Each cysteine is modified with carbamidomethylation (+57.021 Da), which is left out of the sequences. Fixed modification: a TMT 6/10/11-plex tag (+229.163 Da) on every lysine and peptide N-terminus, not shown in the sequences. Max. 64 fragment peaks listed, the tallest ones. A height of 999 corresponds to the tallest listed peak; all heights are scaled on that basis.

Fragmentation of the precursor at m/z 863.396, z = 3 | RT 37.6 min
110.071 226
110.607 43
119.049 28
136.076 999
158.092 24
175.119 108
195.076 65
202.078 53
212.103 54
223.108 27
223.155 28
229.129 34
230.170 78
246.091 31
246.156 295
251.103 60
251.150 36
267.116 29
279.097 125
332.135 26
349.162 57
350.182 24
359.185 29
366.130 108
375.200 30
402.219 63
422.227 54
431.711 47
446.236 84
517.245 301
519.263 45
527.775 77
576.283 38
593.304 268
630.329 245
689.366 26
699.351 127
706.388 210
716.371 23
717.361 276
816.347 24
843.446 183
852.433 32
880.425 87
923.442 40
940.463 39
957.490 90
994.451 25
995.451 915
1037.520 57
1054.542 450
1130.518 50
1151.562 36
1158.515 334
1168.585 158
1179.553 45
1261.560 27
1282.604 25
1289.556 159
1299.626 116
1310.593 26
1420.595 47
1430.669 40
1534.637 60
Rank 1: GDDISYDYMMNPNHLFAEAR, near certain, 99%
Modifications: only the fixed ones
Molecular formula: C110[13C]4H167N28[15N]O36S2
Calculated monoisotopic mass: 2587.1674 Da
Matched intensity: 93%
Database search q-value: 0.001
Precursor neutral mass: 2587.166 Da
Stretches of unproven order: G1-D2
Peak assignments: [(110.071, "immonium H"), (136.076, "immonium Y"), (158.092, "y1-NH3"), (175.119, "y1"), (212.103, "internal NP"), (223.108, "internal SY-CO"), (223.155, "internal HL-CO"), (229.129, "y2-NH3"), (230.170, "intact tag"), (246.091, "internal MN"), (246.156, "y2"), (251.103, "internal SY"), (251.150, "internal HL"), (279.097, "internal YD"), (349.162, "internal PNH"), (366.130, "internal SYD"), (375.200, "y3"), (402.219, "b2"), (422.227, "y7++"), (446.236, "y4"), (517.245, "b3"), (519.263, "y9-NH3++"), (527.775, "y9++"), (576.283, "y5-NH3"), (593.304, "y5"), (630.329, "b4"), (689.366, "y6-NH3"), (699.351, "b5-H2O"), (706.388, "y6"), (717.361, "b5"), (843.446, "y7"), (852.433, "a6"), (880.425, "b6"), (940.463, "y8-NH3"), (957.490, "y8"), (995.451, "b7"), (1037.520, "y9-NH3"), (1054.542, "y9"), (1130.518, "a8"), (1151.562, "y10-NH3"), (1158.515, "b8"), (1168.585, "y10"), (1261.560, "a9"), (1282.604, "y11-NH3"), (1289.556, "b9"), (1299.626, "y11"), (1420.595, "b10"), (1430.669, "y12"), (1534.637, "b11")]

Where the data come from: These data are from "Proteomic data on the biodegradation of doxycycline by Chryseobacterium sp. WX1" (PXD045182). Derived from Chryseobacterium sp. P567. Recorded for this sample: strain: WX1; material: cells; time: 24 h; medium: doxycycline degradation medium. The protease here was trypsin. Spectra from Orbitrap Exploris 480, fragmentation method HCD.